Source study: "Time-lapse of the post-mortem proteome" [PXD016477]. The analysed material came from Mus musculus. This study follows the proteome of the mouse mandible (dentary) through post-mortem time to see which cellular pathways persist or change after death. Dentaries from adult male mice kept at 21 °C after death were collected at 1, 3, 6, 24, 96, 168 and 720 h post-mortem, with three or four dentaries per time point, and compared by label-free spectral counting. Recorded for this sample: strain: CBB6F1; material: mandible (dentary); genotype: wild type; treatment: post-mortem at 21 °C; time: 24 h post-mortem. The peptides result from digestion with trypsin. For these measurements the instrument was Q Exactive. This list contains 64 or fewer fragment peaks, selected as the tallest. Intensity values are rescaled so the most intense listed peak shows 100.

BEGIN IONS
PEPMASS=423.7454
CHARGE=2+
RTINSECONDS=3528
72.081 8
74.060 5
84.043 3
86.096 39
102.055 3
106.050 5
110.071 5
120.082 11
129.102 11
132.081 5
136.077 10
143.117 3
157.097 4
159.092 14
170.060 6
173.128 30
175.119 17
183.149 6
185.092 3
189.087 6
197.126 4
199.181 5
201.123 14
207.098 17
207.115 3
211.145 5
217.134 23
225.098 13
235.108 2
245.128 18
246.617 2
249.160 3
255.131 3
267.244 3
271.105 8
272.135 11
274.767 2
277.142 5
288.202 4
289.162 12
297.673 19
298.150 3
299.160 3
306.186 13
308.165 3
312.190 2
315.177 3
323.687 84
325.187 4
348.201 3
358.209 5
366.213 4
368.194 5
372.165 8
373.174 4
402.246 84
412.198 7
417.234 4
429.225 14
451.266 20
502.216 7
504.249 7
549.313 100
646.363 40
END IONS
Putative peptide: ISPFINR
Reliability: 0.98
Mods: none
Theoretical neutral mass: 845.4759 Da
Matched intensity: 63%
Bonds covered: 5 of 6
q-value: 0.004
Source protein: Matrix Gla protein (Mgp, P19788)
Location: 31-37
Protein's organism: Mus musculus
Peptide ends: one end was not made by the enzyme
Order not shown by the fragments: I1-S2
Annotated peaks: 175.119 (y1), 289.162 (y2), 402.246 (y3), 549.313 (y4), 646.363 (y5), 323.687 (y5^2), 201.123 (b2), 272.135 (y2-17), 315.177 (y5-17^2), 173.128 (a2), 157.097 (internal SP-28), 185.092 (internal SP), 217.134 (internal PF-28), 245.128 (internal PF), 358.209 (internal PFI), 86.096 (Imm-L/I), 120.082 (Imm-F)